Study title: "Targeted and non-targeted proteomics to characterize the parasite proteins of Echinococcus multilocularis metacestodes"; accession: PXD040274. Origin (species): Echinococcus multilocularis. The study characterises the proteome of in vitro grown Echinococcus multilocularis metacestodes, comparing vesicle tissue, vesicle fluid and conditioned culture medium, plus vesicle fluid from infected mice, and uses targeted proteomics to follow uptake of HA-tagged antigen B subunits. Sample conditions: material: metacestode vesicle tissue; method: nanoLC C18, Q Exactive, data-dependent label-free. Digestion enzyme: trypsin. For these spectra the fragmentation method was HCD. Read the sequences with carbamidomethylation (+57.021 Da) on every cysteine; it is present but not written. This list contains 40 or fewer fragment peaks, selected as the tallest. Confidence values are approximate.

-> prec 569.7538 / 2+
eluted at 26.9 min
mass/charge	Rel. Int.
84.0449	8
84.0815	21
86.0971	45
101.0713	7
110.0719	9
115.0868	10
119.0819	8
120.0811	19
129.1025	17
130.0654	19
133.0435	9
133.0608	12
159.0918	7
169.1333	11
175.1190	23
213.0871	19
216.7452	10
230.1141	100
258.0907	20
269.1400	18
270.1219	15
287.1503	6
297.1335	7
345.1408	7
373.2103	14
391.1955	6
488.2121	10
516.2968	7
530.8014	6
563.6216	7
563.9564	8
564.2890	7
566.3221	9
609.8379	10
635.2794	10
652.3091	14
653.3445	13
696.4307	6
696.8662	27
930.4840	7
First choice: KDFNFPCPN - 99%
PTMs: only the fixed ones; Intensity explained: 38%; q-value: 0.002; Observed mass: 1137.493 Da; Termini: one end was not made by the enzyme; Order not fixed by the main ion series: K1-F3, N4-F5, P6-C7
Interpreted peaks: y1 +N = 133.0608; y2 +P = 230.1141; b3 +KDF = 391.1955; b5 +NF = 652.3091; y2-NH3 = 213.0871; b4-NH3 = 488.2121; b5-NH3 = 635.2794; imm(K-NH3) = 84.0815; imm(F) = 120.0811; imm(C(cam)) = 133.0435